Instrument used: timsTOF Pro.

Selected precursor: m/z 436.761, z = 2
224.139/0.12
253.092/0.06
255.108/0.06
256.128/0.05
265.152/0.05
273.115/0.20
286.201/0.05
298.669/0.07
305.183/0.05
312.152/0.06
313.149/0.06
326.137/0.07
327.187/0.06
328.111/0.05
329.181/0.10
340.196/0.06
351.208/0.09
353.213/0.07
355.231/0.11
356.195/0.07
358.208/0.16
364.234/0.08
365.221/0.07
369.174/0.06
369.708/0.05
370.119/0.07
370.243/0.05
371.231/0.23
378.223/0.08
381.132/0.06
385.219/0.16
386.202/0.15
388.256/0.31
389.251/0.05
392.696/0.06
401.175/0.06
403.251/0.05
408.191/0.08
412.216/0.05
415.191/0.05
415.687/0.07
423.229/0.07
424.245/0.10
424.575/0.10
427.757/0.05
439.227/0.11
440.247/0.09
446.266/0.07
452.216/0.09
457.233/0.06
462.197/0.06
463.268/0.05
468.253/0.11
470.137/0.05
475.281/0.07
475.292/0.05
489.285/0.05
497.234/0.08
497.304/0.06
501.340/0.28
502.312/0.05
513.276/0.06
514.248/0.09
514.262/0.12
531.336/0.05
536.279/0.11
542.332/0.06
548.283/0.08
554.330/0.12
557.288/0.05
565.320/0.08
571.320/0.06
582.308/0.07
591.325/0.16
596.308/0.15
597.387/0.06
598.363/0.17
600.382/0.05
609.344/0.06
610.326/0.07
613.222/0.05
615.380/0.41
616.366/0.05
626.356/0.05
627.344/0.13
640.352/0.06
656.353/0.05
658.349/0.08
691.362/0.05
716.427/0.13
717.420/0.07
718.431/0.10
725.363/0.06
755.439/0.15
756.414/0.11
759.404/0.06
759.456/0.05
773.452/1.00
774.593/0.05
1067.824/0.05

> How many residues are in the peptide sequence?
The peptide is 8 residues long.

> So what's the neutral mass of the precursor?
Mass (neutral) 871.507 Da, computed as (m/z − 1.00728) × 2.

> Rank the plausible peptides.
VGTNIQLK (very high)

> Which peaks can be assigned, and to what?
y3 388.256
y4 501.340
y5 615.380
y6 716.427
y7 773.452
y3-H2O 370.243
y3-NH3 371.231
y7-H2O 755.439
y7-H2O++ 378.223
b6-NH3 596.308
parent-H2O++ 427.757
int TNI 329.181
int NIQ 356.195
int GTNI 386.202